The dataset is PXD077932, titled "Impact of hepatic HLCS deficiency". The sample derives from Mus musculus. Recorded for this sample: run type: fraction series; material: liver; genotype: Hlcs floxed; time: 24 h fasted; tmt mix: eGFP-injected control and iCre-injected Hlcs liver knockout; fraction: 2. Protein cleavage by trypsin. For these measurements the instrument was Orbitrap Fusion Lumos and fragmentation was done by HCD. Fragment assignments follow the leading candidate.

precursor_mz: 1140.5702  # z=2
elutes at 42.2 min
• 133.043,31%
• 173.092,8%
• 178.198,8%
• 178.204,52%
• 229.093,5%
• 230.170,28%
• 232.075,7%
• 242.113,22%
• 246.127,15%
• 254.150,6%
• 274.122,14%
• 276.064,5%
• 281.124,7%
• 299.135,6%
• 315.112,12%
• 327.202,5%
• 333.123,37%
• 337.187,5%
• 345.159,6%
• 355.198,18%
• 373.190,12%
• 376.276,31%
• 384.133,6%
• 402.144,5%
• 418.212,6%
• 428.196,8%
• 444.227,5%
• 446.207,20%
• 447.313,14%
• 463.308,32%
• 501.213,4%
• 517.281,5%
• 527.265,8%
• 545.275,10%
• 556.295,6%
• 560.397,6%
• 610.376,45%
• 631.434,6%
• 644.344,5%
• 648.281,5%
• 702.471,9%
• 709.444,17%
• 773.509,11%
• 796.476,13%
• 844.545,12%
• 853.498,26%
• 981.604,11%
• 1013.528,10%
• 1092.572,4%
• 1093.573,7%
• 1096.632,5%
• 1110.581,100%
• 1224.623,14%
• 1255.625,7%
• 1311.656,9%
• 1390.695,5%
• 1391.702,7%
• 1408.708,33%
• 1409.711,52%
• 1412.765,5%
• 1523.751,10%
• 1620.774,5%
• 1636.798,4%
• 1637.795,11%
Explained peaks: 1110.581 is y8+, 1409.711 is y11+ isotope, 610.376 is y3+, 333.123 is b3+, 1408.708 is y11+, 463.308 is y2+, 133.043 is immonium C(cam), 376.276 is y1+, 230.170 is cleaved tag, 853.498 is y6+, 446.207 is b4+, 709.444 is y4+, 246.127 is C[Carbamidomethyl]L-CO internal, 1224.623 is y9+, 274.122 is C[Carbamidomethyl]L internal, 796.476 is y5+, 373.190 is C[Carbamidomethyl]LV internal, 315.112 is b3-H2O+, 1013.528 is y7+, 545.275 is b5+, 1311.656 is y10+, 428.196 is b4-H2O+, 527.265 is b5-H2O+, 173.092 is b2+, 1391.702 is y11-H2O+ isotope, 232.075 is AC[Carbamidomethyl] internal, 281.124 is NPS-H2O internal, 299.135 is NPS internal, 418.212 is a4+, 345.159 is AC[Carbamidomethyl]L internal, 517.281 is a5+, 444.227 is AC[Carbamidomethyl]LV internal, 648.281 is PC[Carbamidomethyl]GSVF internal, 402.144 is PC[Carbamidomethyl]GS internal, 1390.695 is y11-H2O+, 644.344 is b6+, 229.093 is NN internal, 1636.798 is y13+, 1092.572 is y8-H2O+, 501.213 is PC[Carbamidomethyl]GSV internal
What it could be:
#1 TAC[Carbamidomethyl]LVVNNPSNPC[Carbamidomethyl]GSVFSK[TMT6plex] - 99%
Mods: carbamidomethylation on C3, carbamidomethylation on C13 and a TMT 6/10/11-plex tag on K19 | Molecular formula: C94[13C]4H159N26[15N]O31S2 | Theoretical neutral mass: 2279.1241 Da | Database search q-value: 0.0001 | Measured neutral mass: 2279.126 Da | Residues the ladder does not order: T1-A2